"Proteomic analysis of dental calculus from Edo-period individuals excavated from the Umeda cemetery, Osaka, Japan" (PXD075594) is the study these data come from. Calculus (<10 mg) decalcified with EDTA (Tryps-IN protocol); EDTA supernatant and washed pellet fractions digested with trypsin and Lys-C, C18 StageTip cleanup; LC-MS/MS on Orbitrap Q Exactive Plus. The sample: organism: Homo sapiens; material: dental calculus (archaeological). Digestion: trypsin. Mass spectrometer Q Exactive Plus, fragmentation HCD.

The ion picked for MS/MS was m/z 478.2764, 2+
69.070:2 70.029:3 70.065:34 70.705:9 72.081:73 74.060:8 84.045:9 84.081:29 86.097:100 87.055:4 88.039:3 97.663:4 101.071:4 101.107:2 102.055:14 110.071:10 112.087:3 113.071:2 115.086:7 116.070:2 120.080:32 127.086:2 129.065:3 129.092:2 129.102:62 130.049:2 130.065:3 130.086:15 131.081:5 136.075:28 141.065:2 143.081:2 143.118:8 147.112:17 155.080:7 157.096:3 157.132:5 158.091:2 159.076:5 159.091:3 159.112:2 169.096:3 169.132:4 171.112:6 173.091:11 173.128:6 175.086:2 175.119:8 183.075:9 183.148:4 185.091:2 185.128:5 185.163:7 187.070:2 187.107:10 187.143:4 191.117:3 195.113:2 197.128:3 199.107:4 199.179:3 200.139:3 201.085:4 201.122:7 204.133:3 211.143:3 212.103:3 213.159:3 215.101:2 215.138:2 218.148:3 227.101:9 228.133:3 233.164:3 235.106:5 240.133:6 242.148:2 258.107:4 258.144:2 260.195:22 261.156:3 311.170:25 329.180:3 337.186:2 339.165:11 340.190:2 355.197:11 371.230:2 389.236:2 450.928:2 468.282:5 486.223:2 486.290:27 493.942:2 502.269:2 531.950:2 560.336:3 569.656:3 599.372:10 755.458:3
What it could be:
1. EAGVLPEKL - leaning
Assigned peaks:
260.195 → y2
389.236 → y3
486.290 → y4
599.372 → y5
755.458 → y7
201.085 → b2
258.107 → b3
371.230 → y3-H2O
468.282 → y4-H2O
183.075 → b2-H2O
339.165 → b4-H2O
102.055 → a1
173.091 → a2
228.133 → int(AGV)
337.186 → int(PEK-H2O)
355.197 → int(PEK)
70.065 → Imm-P
72.081 → Imm-V
84.045 → Imm-E-H2O
84.081 → Imm-K-NH3
86.097 → Imm-L/I
101.107 → Imm-K